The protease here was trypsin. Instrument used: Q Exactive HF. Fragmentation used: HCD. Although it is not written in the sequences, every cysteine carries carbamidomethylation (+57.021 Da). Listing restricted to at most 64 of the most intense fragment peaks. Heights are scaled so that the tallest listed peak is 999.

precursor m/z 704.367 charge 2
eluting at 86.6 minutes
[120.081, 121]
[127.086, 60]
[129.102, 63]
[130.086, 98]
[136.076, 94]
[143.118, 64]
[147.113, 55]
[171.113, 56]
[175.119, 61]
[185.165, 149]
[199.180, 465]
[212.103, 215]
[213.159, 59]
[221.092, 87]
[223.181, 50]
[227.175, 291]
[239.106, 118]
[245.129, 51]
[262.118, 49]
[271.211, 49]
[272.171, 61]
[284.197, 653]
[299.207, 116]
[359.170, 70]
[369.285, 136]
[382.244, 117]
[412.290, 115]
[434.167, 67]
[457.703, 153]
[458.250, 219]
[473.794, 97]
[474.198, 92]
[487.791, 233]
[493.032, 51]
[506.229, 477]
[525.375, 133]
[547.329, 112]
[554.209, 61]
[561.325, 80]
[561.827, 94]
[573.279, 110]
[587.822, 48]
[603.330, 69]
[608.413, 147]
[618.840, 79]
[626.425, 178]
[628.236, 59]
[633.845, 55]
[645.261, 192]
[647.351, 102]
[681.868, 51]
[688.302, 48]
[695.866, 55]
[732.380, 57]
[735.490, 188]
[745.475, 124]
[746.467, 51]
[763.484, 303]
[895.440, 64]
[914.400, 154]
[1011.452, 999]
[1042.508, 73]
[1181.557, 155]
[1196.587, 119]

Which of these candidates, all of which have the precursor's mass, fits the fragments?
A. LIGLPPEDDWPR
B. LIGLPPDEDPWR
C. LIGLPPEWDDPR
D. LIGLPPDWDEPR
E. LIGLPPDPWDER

The peptide is LIGLPPEDDWPR (A).

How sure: very strong
Peak identities:
143.118: IG-CO internal
171.113: IG internal
175.119: y1
199.180: a2
227.175: b2
272.171: y2
284.197: b3
457.703: y7 2+
458.250: y3
506.229: y8 2+
554.209: PPEDD internal
573.279: y4
688.302: y5
914.400: y7
1011.452: y8
1181.557: y10